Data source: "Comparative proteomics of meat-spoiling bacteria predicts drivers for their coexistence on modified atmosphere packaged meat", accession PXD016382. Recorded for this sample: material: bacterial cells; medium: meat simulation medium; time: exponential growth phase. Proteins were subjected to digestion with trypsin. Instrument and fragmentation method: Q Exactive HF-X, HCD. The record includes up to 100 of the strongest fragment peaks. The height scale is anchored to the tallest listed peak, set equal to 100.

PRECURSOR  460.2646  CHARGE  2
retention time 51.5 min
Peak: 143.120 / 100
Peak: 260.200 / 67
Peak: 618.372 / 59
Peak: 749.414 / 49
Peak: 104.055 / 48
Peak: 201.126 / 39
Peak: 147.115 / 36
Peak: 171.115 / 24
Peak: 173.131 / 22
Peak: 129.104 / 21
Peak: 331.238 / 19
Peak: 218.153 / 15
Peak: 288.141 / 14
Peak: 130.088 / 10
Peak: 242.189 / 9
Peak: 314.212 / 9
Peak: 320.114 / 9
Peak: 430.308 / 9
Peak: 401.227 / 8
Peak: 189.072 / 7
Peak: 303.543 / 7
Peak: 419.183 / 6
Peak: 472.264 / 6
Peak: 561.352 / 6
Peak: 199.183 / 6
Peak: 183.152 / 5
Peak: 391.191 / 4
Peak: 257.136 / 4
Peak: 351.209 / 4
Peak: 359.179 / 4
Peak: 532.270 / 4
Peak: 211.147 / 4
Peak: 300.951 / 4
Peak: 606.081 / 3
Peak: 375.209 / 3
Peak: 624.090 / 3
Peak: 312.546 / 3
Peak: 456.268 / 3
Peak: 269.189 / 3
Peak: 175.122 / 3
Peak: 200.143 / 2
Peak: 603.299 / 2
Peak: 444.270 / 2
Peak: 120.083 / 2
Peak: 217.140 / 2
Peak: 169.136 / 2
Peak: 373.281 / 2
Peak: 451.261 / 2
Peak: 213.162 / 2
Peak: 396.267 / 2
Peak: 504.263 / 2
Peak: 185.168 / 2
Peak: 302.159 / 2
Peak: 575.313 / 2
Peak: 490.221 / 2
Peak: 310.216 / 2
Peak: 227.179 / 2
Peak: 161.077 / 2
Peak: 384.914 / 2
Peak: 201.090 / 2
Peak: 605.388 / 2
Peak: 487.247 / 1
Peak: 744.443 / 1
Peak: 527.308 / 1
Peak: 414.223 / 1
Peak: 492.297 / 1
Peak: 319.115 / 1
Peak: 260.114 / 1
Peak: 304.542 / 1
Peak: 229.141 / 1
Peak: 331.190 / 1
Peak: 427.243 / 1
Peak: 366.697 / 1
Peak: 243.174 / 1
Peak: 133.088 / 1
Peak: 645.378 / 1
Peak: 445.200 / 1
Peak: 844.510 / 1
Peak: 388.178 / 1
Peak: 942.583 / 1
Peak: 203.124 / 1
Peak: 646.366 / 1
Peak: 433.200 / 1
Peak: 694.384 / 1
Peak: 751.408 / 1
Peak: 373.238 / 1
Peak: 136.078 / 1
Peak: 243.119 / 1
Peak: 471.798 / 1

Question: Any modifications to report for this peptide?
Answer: No, nothing to report.

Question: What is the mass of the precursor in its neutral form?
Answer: 918.515 Da, where the mass equals 2 times (m/z − 1.00728).

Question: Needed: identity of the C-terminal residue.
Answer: Lysine [K].

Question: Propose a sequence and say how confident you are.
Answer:
#1 GLMGMVLAK (firm, 99%)

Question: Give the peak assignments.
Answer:
  104.055 M immonium
  129.104 y1-H2O
  130.088 y1-NH3
  143.120 a2
  147.115 y1
  161.077 int. MG-CO
  171.115 b2
  185.168 int. VL-CO
  189.072 int. MG
  200.143 y2-H2O
  201.126 y2-NH3
  213.162 int. VL
  218.153 y2
  288.141 int. GMV
  302.159 b3
  314.212 y3-NH3
  320.114 int. MGM
  331.238 y3
  359.179 b4
  366.697 y7-NH3++
  375.209 y7++
  401.227 int. GMVL
  419.183 int. MGMV
  430.308 y4
  433.200 int. LMGM
  451.261 prec-H2O++
  490.221 b5
  561.352 y5
  618.372 y6
  749.414 y7

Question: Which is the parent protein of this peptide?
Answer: Tetratricopeptide repeat protein (CKN69_11425, A0A7Z8CXN6, Carnobacterium divergens), residues 178 to 186.

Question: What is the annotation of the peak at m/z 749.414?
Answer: The ion y7 accounts for m/z 749.414: the last 7 residues (MGMVLAK), charge 1+.

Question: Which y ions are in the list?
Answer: y1, y2, y3, y4, y5, y6 and y7.